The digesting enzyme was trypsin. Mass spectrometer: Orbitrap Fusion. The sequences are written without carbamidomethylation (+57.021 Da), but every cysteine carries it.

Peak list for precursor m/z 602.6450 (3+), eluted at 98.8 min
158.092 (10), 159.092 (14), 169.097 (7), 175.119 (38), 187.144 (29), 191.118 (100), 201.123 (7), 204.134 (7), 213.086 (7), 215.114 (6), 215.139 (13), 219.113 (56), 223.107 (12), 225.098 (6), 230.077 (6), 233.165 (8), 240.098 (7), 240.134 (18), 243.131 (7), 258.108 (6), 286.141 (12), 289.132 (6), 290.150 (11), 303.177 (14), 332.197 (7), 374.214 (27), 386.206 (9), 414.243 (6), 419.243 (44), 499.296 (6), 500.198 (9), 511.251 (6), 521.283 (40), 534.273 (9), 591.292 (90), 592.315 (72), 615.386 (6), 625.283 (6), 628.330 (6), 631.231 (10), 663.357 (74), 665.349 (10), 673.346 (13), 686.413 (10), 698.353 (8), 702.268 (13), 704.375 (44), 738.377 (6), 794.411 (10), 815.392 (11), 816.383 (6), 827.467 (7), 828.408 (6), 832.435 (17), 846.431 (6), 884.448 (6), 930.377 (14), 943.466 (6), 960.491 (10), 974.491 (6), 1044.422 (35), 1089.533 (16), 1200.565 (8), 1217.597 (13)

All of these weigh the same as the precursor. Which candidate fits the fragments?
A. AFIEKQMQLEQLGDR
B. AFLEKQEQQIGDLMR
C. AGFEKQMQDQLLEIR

B. For the b and y ions, the match counts are 8 for A, 15 for B and 1 for C.

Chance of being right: 0.99
Fragment ions: 191.118 = a2+; 591.292 = y5+; 219.113 = b2+; 419.243 = y3+; 704.375 = y6+; 175.119 = y1+; 832.435 = y7+; 1089.533 = y9+; 673.346 = y11++; 215.139 = int(LE-CO); 1217.597 = y10+; 286.141 = int(IGD); 158.092 = y1-NH3+; 794.411 = y13++; 960.491 = y8+; 386.206 = int(EKQ); 534.273 = y4+; 1200.565 = y10-NH3+; 243.131 = int(LE); 332.197 = b3+; 240.098 = int(QE-H2O); 943.466 = y8-NH3+; 258.108 = int(QE); 974.491 = b8+; 289.132 = y2-NH3+; 846.431 = b7+
Probable second peptide in the scan: SSMGHMALDNVAAFAAGR [z=3] - 303.177 = y3+; 374.214 = y4+; 521.283 = y5+; 631.231 = b6+; 663.357 = y7+; 702.268 = b7+; 930.377 = b9+; 1044.422 = b10+